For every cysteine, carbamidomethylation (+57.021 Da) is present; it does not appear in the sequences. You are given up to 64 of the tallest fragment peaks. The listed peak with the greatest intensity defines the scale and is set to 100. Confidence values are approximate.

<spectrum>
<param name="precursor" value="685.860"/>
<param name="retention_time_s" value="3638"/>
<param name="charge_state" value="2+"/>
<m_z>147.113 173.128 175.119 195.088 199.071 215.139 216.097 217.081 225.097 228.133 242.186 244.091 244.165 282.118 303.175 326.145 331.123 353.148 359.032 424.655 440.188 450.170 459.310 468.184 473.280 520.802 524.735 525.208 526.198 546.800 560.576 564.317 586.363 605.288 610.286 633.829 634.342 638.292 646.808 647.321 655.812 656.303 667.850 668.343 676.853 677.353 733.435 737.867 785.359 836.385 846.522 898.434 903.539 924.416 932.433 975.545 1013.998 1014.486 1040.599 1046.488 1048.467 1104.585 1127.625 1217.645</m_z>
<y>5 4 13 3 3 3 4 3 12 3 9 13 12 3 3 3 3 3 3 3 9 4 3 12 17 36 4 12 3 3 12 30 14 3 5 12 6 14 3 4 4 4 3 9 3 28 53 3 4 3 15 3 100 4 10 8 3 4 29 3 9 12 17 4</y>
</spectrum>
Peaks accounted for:
ion	m/z
y1 +R	175.119
y2 +Q	303.175
y4 +GL	473.280
y5 +L	586.363
y6 +F	733.435
y7 +I	846.522
y8 +G	903.539
y9 +H	1040.599
y9++	520.802
y10 +S	1127.625
y10++	564.317
b2 +NE	244.091
b3 +S	331.123
b4 +H	468.184
b5 +G	525.208
b6 +I	638.292
b7 +F	785.359
b8 +L	898.434
b4-H2O	450.170
a2	216.097
a4	440.188
p-H2O++	676.853
p-NH3++	677.353
internal-HG	195.088
internal-ES-H2O	199.071
internal-ES	217.081
internal-SH	225.097
internal-SHG	282.118
Interpretation: NESHGIFLGLQR
ID confidence: high
Other contenders: nothing close
Modified residues: none
Chemical formula: C60H95N19O18
Protein's organism: Homo sapiens
Precursor neutral mass: 1369.705 Da
Order not shown by the fragments: N1-E2, G9-L10

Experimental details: Sample origin: Homo sapiens. Recorded for this sample: strain: NB4; material: cells; medium: RPMI-1640; method: label-free nanoLC-MS/MS, Q Exactive, Top10 HCD. Fragmentation mode: HCD.